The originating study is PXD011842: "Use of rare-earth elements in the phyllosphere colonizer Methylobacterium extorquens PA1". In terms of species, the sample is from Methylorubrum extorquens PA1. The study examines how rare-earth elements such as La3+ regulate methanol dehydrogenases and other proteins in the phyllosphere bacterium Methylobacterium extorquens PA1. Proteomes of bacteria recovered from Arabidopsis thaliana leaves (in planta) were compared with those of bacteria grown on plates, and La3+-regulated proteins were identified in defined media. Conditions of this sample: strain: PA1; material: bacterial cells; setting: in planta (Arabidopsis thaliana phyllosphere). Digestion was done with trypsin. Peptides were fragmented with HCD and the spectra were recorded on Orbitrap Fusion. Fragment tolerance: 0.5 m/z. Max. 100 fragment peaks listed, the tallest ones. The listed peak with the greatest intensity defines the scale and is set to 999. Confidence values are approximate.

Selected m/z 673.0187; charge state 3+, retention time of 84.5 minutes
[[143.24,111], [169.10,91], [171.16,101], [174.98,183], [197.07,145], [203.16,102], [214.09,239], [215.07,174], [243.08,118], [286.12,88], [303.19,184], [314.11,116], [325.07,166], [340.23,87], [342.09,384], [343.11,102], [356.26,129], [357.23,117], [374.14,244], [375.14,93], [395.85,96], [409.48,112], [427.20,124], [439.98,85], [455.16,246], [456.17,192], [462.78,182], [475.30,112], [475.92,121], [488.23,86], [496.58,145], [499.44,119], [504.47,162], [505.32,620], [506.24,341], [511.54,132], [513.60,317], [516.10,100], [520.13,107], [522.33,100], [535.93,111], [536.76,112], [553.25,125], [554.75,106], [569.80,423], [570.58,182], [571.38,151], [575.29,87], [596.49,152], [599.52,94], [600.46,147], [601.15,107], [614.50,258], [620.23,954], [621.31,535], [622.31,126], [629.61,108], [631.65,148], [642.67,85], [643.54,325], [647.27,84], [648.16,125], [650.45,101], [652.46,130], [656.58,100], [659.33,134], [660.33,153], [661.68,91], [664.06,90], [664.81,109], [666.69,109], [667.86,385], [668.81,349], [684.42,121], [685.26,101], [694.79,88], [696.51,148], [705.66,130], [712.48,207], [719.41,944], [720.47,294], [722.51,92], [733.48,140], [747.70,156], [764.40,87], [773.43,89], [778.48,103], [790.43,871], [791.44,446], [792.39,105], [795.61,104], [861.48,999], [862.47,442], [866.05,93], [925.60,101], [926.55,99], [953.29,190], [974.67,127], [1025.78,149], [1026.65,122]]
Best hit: VNQIGSLTETLAAVDMAQR
Estimated confidence: 99%
Mods: none; Calculated mass: 2016.0310 Da; Bond coverage: 13 of 18; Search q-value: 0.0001; Source protein: Enolase (eno, A9W6G9); Stretches of unproven order: V1-N2, G5-L7, T8-T10
Labelled peaks: y8 (861.48), y5 (620.23), y6 (719.41), y7 (790.43), y4 (505.32), y7 isotope (791.44), y8 isotope (862.47), b11-H2O²⁺ (569.80), b3 (342.09), b10-H2O²⁺ (513.60), y6 isotope (720.47), b12²⁺ (614.50), b4 (455.16), y3 (374.14), b2 (214.09), b7 (712.48), y2 (303.19), y1 (174.98), a3 (314.11), b10²⁺ (522.33), y4-NH3 or y9²⁺ (488.23)